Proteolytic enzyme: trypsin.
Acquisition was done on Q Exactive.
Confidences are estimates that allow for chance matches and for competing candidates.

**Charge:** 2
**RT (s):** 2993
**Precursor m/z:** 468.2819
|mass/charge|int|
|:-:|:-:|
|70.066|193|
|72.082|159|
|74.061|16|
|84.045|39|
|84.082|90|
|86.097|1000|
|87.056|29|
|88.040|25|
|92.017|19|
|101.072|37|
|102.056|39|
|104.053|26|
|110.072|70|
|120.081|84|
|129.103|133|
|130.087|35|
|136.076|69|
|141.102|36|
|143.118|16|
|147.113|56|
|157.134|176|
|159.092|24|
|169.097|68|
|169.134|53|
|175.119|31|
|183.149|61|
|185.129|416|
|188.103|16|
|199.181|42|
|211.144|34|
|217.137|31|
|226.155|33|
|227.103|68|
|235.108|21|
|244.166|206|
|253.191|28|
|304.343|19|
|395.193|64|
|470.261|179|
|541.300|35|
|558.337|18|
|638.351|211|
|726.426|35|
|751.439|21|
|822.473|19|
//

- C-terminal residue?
  K, that is, lysine.

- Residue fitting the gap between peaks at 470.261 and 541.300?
  Observed 71.039, residue mass 71.037, matched to alanine (A).

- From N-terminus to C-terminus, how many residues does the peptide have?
  It has 9 residues.

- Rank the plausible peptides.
  IALPAPEPK [almost certain]

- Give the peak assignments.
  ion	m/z
imm P	70.066
imm E-H2O	84.045
imm K-NH3	84.082
imm L/I	86.097
imm E	102.056
y1-H2O	129.103
y1-NH3	130.087
internal PA-CO	141.102
y1	147.113
a2	157.134
internal PA	169.097
internal LP-CO	183.149
b2	185.129
internal LP	211.144
y2-H2O	226.155
internal PE	227.103
y2	244.166
internal PAPE	395.193
y4	470.261
y5	541.300
y6	638.351
y7	751.439
y8	822.473

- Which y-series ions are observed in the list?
  y1, y2, y4, y5, y6, y7 and y8.

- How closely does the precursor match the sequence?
  m/z calculated: 468.2817. Resulting error: +0.5 ppm.

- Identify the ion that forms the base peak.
  That's imm L/I at m/z 86.097, in other words the immonium ion of leucine or isoleucine.